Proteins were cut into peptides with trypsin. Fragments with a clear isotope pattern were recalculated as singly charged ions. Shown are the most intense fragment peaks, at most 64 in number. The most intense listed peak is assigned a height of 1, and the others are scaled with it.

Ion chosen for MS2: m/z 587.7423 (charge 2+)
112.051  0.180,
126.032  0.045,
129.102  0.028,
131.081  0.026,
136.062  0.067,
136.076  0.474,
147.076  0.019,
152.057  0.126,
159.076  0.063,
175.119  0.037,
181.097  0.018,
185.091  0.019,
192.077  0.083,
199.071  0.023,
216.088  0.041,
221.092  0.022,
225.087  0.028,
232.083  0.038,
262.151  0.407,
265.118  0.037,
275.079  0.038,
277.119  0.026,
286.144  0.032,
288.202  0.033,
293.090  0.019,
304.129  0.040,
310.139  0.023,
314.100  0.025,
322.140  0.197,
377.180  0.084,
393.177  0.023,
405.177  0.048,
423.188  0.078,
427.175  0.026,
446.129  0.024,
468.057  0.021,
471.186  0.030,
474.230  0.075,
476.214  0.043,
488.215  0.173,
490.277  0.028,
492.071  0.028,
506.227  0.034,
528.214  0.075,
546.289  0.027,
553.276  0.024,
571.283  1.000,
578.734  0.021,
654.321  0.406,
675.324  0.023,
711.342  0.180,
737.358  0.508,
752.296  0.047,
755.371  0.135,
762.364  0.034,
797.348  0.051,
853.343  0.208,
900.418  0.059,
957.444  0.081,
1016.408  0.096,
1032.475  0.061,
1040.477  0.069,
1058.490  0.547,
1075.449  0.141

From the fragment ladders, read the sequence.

The neutral mass calculated from the precursor m/z 587.7423 and charge 2+ is 1173.470 Da.

In the y series, reading runs from the C-terminus and begins at water plus a proton (19.018):
y1 175.119: +156.101 = R
y2 262.151: +87.032 = S
y3 377.180: +115.029 = D
y4 474.230: +97.050 = P
y5 571.283: +97.053 = P
y6 752.296: +181.013 = T(+79.97)
y7 853.343: +101.047 = T
y8 1016.408: +163.065 = Y
Delta mass, final y ion to intact peptide (MH+): 158.07 = maybe A + S, or G + T; order not shown

b ions in order from the N-terminus, measured from a proton (1.007):
b2 159.076: +158.069 = maybe A + S, or G + T; order not shown
b3 322.140: +163.064 = Y
b4 423.188: +101.048 = T

So far the sequence reads [158.069 Da]YTT(+79.97)PPDSR, with masses in place of the unread parts.

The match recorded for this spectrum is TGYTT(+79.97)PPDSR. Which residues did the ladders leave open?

Gap 158.069 -> TG (158.069)
Total: 1173.470 Da calculated, 1173.470 Da from the precursor.

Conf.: 99%
Identified fragments: y1 = 175.119; y2 = 262.151; y3 = 377.180; y4 = 474.230; y5 = 571.283; y5(2+) = 286.144; y6 = 752.296; y7 = 853.343; y7(2+) = 427.175; y8 = 1016.408; b2 = 159.076; b3 = 322.140; b4 = 423.188; y5-H2O = 553.276; y6-H3PO4 = 654.321; y7-H3PO4 = 755.371; y9-H2O(2+) = 528.214; b3-H2O = 304.129; b4-H2O = 405.177; b5-H3PO4 = 506.227; a2 = 131.081; precursor-H2O(2+) = 578.734; internal GY = 221.092; internal YT = 265.118; internal PPD = 310.139; internal YTT(+79.97) = 446.129; imm(Y) = 136.076